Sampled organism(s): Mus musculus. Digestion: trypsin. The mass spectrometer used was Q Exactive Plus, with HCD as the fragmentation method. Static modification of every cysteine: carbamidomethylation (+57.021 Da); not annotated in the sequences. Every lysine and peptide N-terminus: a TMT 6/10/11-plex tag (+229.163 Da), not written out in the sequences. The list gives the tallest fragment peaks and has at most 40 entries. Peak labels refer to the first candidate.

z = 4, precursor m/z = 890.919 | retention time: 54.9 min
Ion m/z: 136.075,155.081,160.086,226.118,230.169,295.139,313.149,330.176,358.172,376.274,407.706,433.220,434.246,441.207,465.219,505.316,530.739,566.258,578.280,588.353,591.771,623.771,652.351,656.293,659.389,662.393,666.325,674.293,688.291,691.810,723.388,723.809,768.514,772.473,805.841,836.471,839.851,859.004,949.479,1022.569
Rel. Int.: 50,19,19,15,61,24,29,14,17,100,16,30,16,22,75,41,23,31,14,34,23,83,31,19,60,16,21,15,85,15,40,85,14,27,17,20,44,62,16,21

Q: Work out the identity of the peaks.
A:
  376.274 y1 +K
  505.316 y2 +E
  652.351 y3 +M(ox)
  723.388 y4 +A
  836.471 y5 +L
  578.280 b3 +NSM(ox)
  358.172 b4 2+ +H
  407.706 b5 2+ +V
  465.219 b6 2+ +D
  530.739 b7 2+ +M
  566.258 b8 2+ +A
  623.771 b9 2+ +D
  688.291 b10 2+ +E
  723.809 b11 2+ +A
  588.353 y3-CH4SO
  659.389 y4-CH4SO
  772.473 y5-CH4SO
  1022.569 y7-CH4SO
  839.851 b13-H2O 2+
  155.081 GP internal
  226.118 GPA internal
  295.139 PSQ-H2O internal
  313.149 PSQ internal
  441.207 PSQQ internal
  136.075 imm Y
  230.169 intact tag

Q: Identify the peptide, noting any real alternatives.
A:
* NSM(ox)HVDMADEAYSIGPAPSQQSYLAM(ox)EK [0.99]

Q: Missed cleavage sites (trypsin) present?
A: No site was missed.

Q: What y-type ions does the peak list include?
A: y1, y2, y3, y4 and y5.

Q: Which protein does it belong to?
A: Methylcrotonoyl-CoA carboxylase subunit alpha, mitochondrial (Mccc1, Q99MR8), residues 81 to 108.